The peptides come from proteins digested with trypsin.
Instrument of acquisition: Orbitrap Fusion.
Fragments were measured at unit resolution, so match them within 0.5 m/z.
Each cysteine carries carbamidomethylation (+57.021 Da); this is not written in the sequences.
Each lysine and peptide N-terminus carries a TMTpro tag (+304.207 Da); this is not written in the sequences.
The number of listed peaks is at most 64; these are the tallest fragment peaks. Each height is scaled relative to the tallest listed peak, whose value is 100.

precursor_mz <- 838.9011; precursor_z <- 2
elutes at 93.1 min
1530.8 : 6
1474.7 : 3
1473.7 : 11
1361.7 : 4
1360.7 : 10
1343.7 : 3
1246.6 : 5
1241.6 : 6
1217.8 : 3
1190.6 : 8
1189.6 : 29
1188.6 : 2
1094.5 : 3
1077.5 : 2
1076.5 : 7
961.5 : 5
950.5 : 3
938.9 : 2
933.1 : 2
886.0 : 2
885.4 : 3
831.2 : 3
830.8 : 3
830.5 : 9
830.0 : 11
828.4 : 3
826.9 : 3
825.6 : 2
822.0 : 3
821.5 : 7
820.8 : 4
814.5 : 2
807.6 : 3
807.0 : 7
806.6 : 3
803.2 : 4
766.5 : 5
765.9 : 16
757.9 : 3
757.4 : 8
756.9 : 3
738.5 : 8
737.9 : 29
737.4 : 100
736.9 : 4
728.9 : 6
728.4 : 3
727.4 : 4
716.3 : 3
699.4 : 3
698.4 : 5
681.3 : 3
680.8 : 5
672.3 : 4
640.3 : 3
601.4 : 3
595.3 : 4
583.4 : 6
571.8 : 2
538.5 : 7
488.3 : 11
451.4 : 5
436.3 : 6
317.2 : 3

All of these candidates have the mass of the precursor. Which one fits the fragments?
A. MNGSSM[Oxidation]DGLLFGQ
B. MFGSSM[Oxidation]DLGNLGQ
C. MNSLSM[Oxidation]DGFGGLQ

Option B, MFGSSM[Oxidation]DLGNLGQ. b and y ions matched: 4 for A, 19 for B and 5 for C.

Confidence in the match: 99%
Ion assignments: [(317.2, "y3"), (436.3, "b1"), (488.3, "y5"), (583.4, "b2"), (601.4, "y6"), (640.3, "b3"), (698.4, "y7-H2O"), (716.3, "y7"), (727.4, "b4"), (814.5, "b5"), (830.0, "precursor-H2O²⁺"), (950.5, "y9"), (961.5, "b6"), (1094.5, "y11"), (1189.6, "b8"), (1190.6, "b8+i"), (1241.6, "y12"), (1246.6, "b9"), (1343.7, "b10-NH3"), (1360.7, "b10"), (1361.7, "b10+i"), (1473.7, "b11"), (1474.7, "b11+i"), (1530.8, "b12")]